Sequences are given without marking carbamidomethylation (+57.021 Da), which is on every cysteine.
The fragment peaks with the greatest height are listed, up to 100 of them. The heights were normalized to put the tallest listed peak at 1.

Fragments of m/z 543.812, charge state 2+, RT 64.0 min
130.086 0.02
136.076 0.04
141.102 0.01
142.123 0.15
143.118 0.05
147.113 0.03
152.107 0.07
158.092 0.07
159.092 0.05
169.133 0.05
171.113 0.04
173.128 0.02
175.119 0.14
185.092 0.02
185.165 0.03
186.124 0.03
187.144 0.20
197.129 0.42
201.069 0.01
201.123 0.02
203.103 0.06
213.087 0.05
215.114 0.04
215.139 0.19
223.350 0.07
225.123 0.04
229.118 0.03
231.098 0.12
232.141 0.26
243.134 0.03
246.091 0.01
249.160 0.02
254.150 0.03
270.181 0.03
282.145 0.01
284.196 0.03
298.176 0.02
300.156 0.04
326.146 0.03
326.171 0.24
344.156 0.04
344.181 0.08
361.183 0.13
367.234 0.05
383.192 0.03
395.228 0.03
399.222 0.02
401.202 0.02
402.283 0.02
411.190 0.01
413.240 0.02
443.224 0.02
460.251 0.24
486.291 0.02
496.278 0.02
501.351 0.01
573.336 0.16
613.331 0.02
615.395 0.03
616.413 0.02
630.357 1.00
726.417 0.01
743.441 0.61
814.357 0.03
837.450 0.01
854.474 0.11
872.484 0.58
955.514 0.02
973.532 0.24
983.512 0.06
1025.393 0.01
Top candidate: LTELGLVEGR, 0.99
Modified residues: none
Elemental formula: C47H83N13O16
Theoretical neutral mass: 1085.6081 Da
Explained intensity: 84%
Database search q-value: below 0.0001
Source protein: 1-aminocyclopropane-1-carboxylate oxidase isogeny 4 (KK1_043106, A0A151QZX9)
Position in protein: 210-219
Protein's organism: Cajanus cajan
Peak labels:
LG-CO internal 143.118
y(1)-NH3 158.092
LG internal 171.113
y(1) 175.119
a(2) 187.144
b(2)-H2O 197.129
VE-CO internal 201.123
TE-CO internal 203.103
TE-H2O internal 213.087
y(2)-NH3 215.114
b(2) 215.139
EL-H2O internal 225.123
VE internal 229.118
TE internal 231.098
y(2) 232.141
EL internal 243.134
GLV internal 270.181
ELG-H2O internal 282.145
LGL internal 284.196
ELG internal 300.156
b(3)-H2O 326.171
y(3)-NH3 344.156
b(3) 344.181
y(3) 361.183
GLVE internal 399.222
TELG internal 401.202
ELGL internal 413.240
y(4)-NH3 443.224
y(4) 460.251
b(5)-H2O 496.278
y(5) 573.336
y(6)-NH3 613.331
y(6) 630.357
y(7)-NH3 726.417
y(7) 743.441
y(8)-H2O 854.474
y(8) 872.484
y(9)-H2O 955.514
y(9) 973.532

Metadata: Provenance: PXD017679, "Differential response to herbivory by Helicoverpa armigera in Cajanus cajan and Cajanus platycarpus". The sample was sourced from Cajanus cajan. Cleaved with trypsin. Acquisition instrument: Q Exactive HF.